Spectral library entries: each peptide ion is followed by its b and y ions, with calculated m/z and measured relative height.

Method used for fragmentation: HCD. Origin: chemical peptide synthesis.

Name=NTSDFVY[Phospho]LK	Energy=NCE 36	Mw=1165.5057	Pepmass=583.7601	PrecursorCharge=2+
peak_mz	Rel. Int.	label
503.227	100	y3
749.363	47	y5
602.295	46	y4
216.098	39	b2
951.422	38	y7
864.390	30	y6
147.113	20	y1
260.197	18	y2
1052.470	3	y8
375.185	2	y5++
418.157	1	b4

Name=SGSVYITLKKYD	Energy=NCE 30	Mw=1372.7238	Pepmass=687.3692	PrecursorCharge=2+
peak_mz	Rel. Int.	label
1043.577	100	y8
767.430	86	y6
232.093	74	b3
880.514	73	y7
425.203	64	y3
553.298	51	y4
522.292	41	y8++
494.225	40	b5
297.108	38	y2
331.161	32	b4
620.850	32	b11++
571.826	27	y9++
615.342	26	y10++
666.382	20	y5
145.061	14	b2
643.853	13	y11++
1077.630	13	b10

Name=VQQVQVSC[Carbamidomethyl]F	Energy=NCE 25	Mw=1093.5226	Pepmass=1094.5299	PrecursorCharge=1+
peak_mz	Rel. Int.	label
682.388	100	b6
356.193	83	b3
583.320	70	b5
455.261	59	b4
640.276	43	y5
228.134	26	b2
739.344	21	y6
769.420	19	b7
867.403	19	y7
413.149	13	y3
326.117	10	y2

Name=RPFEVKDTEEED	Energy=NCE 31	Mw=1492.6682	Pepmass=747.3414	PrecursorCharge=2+
peak_mz	Rel. Int.	label
680.823	100	b11++
629.341	83	b5
616.301	64	b10++
757.436	53	b6
872.462	53	b7
1102.553	50	b9
530.272	41	b4
1231.595	25	b10
973.510	24	b8
134.045	22	y1
551.780	22	b9++
254.161	18	b2
263.087	14	y2
401.230	14	b3
865.342	12	y7
392.130	11	y3
436.735	11	b7++

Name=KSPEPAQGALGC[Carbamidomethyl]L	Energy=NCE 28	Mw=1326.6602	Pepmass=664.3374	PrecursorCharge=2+
peak_mz	Rel. Int.	label
292.133	100	y2
979.521	98	b10
442.230	79	b4
866.437	79	b9
886.445	79	y9
1036.542	73	b11
349.154	59	y3
598.790	52	b12++
738.378	41	b7
462.238	33	y4
433.722	30	b9++
590.297	27	y6
518.775	21	b11++
216.134	19	b2
490.264	17	b10++
1196.573	17	b12
132.102	15	y1
610.320	15	b6
795.400	14	b8
1112.541	13	y11
718.355	11	y7
398.203	10	b8++
533.275	5	y5
539.282	5	b5
789.392	3	y8
1015.488	2	y10
1199.573	2	y12
369.693	1	b7++